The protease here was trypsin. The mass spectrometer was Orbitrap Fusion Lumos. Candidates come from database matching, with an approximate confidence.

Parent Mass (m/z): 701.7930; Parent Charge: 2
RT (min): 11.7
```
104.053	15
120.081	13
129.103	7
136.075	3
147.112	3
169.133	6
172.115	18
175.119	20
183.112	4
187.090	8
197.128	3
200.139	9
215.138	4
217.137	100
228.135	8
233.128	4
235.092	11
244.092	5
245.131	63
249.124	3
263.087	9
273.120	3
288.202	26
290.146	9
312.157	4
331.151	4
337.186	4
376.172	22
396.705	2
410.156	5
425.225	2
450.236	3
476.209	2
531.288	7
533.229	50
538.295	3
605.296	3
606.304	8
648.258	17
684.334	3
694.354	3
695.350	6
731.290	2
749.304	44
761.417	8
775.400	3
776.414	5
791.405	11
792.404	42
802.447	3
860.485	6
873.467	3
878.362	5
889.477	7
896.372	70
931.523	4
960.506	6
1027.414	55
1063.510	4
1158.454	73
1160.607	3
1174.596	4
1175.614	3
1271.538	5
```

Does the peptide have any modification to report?
No modifications to list.

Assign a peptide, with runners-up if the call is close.
* MIMMFTDGGEDR 99%

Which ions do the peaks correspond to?
| m/z | ion |
|---|---|
| 175.119 | y1 |
| 290.146 | y2 |
| 476.209 | y4 |
| 533.229 | y5 |
| 648.258 | y6 |
| 749.304 | y7 |
| 896.372 | y8 |
| 1027.414 | y9 |
| 1158.454 | y10 |
| 1271.538 | y11 |
| 245.131 | b2 |
| 376.172 | b3 |
| 273.120 | y2-NH3 |
| 731.290 | y7-H2O |
| 878.362 | y8-H2O |
| 217.137 | a2 |
| 235.092 | int(MM-CO) |
| 244.092 | int(GGE) |
| 249.124 | int(FT) |
| 263.087 | int(MM) |
| 410.156 | int(MMF) |
| 104.053 | Imm-M |
| 120.081 | Imm-F |

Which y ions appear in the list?
y1, y2, y4, y5, y6, y7, y8, y9, y10 and y11.